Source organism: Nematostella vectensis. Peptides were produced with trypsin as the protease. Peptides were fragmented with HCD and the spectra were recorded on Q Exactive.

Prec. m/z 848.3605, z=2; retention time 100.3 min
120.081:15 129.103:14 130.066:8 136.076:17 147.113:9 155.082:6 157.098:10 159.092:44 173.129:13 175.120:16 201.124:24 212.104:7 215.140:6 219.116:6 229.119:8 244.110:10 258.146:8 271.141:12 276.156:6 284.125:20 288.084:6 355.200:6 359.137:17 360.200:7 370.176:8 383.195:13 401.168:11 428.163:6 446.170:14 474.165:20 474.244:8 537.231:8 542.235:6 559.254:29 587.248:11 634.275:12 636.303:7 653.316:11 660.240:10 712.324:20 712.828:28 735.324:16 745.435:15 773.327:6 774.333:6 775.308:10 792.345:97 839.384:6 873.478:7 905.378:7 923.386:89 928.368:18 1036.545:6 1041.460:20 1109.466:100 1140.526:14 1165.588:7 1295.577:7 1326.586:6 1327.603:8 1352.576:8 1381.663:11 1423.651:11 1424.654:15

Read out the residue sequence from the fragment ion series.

With a charge of 2+, the precursor at m/z 848.3605 amounts to 1694.706 Da as a neutral molecule.

y series, C-terminal residue first, counted from water plus a proton (19.018):
y1 175.120: +156.102 = R
y3 360.200: +185.080 = a gap that may be A + N, or G + Q (this step gives no order)
y4 474.244: +114.044 = N
y5 634.275: +160.031 = C(+57.02)
y6 735.324: +101.049 = T
y7 792.345: +57.021 = G
y8 923.386: +131.041 = M
y9 1109.466: +186.080 = W
y11 1352.576: +243.110 = a gap that may be D + K, or G + W (this step gives no order)
Intact peptide (MH+) less the final y ion: 343.14 = an open gap

From the N-terminus, the b series, with one proton (1.007) as its origin:
b2 229.119: +228.112 = a gap that may be D + L/I, or E + V, or M + P (this step gives no order)
b4 401.168: +172.049 = a gap that may be D + G (this step gives no order)
b5 587.248: +186.080 = W
b6 773.327: +186.079 = W

Across the two ladders, b 229.119 to the complement of y 1352.576: 115.03 = D
Across the two ladders, b 401.168 to the complement of y 1352.576: 57.02 = G

Combined: (228.112 Da)DGWWMGTC(cam)N(185.080 Da)R. These steps give only the mass of each gap.

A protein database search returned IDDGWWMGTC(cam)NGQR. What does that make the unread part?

228.112 = ID (calculated 228.111)
185.080 = GQ (calculated 185.080)
Whole peptide: calculated 1694.693 Da, measured 1694.706.

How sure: near certain
Matched peaks: 159.092 is imm. W | 175.120 is y1 | 201.124 is a2 | 229.119 is b2 | 244.110 is internal-GW | 288.084 is internal-DDG | 359.137 is internal-DGW | 360.200 is y3 | 401.168 is b4 | 474.165 is internal-DDGW | 474.244 is y4 | 559.254 is a5 | 587.248 is b5 | 634.275 is y5 | 735.324 is y6 | 773.327 is b6 | 774.333 is y7-H2O | 792.345 is y7 | 905.378 is y8-H2O | 923.386 is y8 | 1109.466 is y9 | 1352.576 is y11